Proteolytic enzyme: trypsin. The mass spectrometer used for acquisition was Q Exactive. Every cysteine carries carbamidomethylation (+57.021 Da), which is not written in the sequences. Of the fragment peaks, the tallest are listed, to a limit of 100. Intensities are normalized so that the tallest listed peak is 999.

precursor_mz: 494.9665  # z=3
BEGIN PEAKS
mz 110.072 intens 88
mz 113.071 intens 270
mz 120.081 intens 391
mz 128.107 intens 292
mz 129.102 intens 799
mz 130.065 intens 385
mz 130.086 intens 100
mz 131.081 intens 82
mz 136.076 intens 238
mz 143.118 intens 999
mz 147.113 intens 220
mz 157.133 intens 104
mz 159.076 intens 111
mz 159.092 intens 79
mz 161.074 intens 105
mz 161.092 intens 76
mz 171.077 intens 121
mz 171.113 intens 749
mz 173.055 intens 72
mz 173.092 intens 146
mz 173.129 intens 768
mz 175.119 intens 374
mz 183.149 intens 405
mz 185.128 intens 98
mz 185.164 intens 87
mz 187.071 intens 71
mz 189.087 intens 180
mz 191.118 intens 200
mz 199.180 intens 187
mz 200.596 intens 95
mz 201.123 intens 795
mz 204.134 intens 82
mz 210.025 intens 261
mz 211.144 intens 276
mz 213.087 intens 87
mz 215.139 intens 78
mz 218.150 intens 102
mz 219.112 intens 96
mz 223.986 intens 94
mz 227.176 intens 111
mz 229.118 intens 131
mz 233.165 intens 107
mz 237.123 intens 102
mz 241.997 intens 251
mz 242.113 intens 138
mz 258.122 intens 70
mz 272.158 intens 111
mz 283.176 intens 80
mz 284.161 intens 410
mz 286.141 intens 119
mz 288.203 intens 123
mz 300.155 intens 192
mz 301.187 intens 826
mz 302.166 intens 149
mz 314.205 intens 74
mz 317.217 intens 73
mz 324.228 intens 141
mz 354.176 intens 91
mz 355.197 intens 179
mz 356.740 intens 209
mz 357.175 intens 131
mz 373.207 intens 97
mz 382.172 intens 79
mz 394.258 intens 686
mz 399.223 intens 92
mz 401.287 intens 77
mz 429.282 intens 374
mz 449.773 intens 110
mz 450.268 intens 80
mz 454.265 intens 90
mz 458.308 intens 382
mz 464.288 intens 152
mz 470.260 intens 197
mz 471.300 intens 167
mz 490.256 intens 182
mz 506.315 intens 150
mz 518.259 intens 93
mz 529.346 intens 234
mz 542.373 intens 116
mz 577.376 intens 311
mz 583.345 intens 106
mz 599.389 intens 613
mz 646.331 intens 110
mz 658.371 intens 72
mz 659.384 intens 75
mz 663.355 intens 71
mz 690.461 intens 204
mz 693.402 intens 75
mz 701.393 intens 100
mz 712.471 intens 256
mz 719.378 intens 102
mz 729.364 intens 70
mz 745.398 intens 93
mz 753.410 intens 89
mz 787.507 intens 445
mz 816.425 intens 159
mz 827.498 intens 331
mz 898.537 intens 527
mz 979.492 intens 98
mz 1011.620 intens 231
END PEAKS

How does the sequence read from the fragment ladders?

The precursor at m/z 494.9665, charge 3+, has a neutral mass of 1481.878 Da.

From the C-terminus, the y series, with water plus one proton (19.018) as its origin:
y1 147.113: +128.095 = K
y2 204.134: +57.021 = G
y3 301.187: +97.053 = P
y4 429.282: +128.095 = K
y6 599.389: +170.107 = possibly A + V, or G + L/I
y7 712.471: +113.082 = L/I
y8 827.498: +115.027 = D
y9 898.537: +71.039 = A
y10 1011.620: +113.083 = L/I
From the end of the y ladder to the whole peptide (MH+): 471.26 = a gap, not read here

Reading from the N-terminal end, the b series starts at a proton (1.007):
b2 171.113: +170.106 = possibly A + V, or G + L/I
b3 272.158: +101.045 = T

Joining the ladders at b 272.158 and y 1011.620: 200.11 = possibly L/I + S, or T + V

Reading, N- to C-terminus: [170.106]T[200.11]LADL[170.107]KPGK (unresolved stretches are given as masses). Leu and Ile weigh the same, so both are written L.

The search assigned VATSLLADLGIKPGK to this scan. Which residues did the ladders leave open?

Gap 170.106 -> VA (170.106)
Gap 200.11 -> SL (200.116)
Gap 170.107 -> GI (170.106)
The whole peptide comes to 1481.882 Da, against 1481.878 measured.

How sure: 0.99
Fragment ions:
- a(2)+, 143.118
- y(3)+, 301.187
- y(1)-H2O+, 129.102
- b(2)+, 171.113
- y(6)+, 599.389
- y(9)+, 898.537
- y(3)-NH3+, 284.161
- y(4)+, 429.282
- y(8)+, 827.498
- y(7)+, 712.471
- y(10)+, 1011.620
- y(1)+, 147.113
- y(7)++, 356.740
- int. LAD, 300.155
- y(10)++, 506.315
- int. ADLG, 357.175
- int. DLG, 286.141
- b(3)+, 272.158
- y(9)++, 449.773
- b(12)-NH3++, 583.345
- y(1)-NH3+, 130.086
- int. ATSL, 373.207
- int. DLGI, 399.223
- b(5)-H2O+, 454.265
- b(8)-H2O+, 753.410
- y(2)+, 204.134
- y(3)-H2O+, 283.176
- int. SLL, 314.205